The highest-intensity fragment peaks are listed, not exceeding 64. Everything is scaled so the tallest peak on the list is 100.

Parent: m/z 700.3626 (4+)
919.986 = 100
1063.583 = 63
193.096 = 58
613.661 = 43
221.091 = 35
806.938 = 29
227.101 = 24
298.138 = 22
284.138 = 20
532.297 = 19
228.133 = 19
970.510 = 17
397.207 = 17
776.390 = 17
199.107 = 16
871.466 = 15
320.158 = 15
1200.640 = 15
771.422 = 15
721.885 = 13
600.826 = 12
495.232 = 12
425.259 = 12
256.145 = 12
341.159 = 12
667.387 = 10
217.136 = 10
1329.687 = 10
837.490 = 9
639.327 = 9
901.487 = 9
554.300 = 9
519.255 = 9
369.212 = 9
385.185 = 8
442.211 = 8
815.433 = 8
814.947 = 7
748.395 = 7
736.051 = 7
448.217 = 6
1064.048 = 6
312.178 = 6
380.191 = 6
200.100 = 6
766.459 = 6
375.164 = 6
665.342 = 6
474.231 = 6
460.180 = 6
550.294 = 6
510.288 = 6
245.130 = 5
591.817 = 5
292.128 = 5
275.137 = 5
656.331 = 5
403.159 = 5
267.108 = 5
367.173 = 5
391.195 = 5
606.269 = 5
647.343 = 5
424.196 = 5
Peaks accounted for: [(312.178, "y2 +HR"), (425.259, "y3 +L"), (554.300, "y4 +E"), (667.387, "y5 +L"), (766.459, "y6 +V"), (837.490, "y7 +A"), (1063.583, "y9 +PE"), (532.297, "y9²⁺"), (1200.640, "y10 +H"), (600.826, "y10²⁺"), (1329.687, "y11 +E"), (665.342, "y11²⁺"), (721.885, "y12²⁺ +I"), (771.422, "y13²⁺ +V"), (806.938, "y14²⁺ +A"), (871.466, "y15²⁺ +E"), (919.986, "y16²⁺ +P"), (613.661, "y16³⁺"), (970.510, "y17²⁺ +T"), (647.343, "y17³⁺"), (221.091, "b2 +GY"), (320.158, "b3 +V"), (448.217, "b4 +Q"), (519.255, "b5 +A"), (591.817, "y10-H2O²⁺"), (656.331, "y11-H2O²⁺"), (193.096, "a2"), (199.107, "int. TP"), (200.100, "int. QA"), (227.101, "int. PE"), (228.133, "int. VQ"), (256.145, "int. PW-CO"), (267.108, "int. EH"), (284.138, "int. PW"), (298.138, "int. PEA"), (341.159, "int. GPW"), (367.173, "int. PWT-H2O"), (380.191, "int. IEH"), (385.185, "int. PWT"), (391.195, "int. YVQ"), (397.207, "int. PEAV"), (510.288, "int. PEAVI")]
Shortlist:
1. GYVQAGPWTPEAVIEHPEAVLELHR - 99%
Molecular formula: C128H192N34O37
Theoretical neutral mass: 2797.4188 Da
Precursor mass error: +0.9 ppm
Share of listed intensity explained: 82%
Backbone bonds with an ion: 19 of 24
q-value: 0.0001
Precursor neutral mass: 2797.421 Da

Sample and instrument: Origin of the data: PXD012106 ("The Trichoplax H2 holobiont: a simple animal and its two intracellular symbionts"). The specimen is from Trichoplax sp. H2. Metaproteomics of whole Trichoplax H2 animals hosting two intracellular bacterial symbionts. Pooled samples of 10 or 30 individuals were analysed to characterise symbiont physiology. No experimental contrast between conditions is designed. The sample: material: whole animals. Peptides were generated by digestion with trypsin. The mass spectrometer used was Q Exactive, with HCD as the fragmentation method.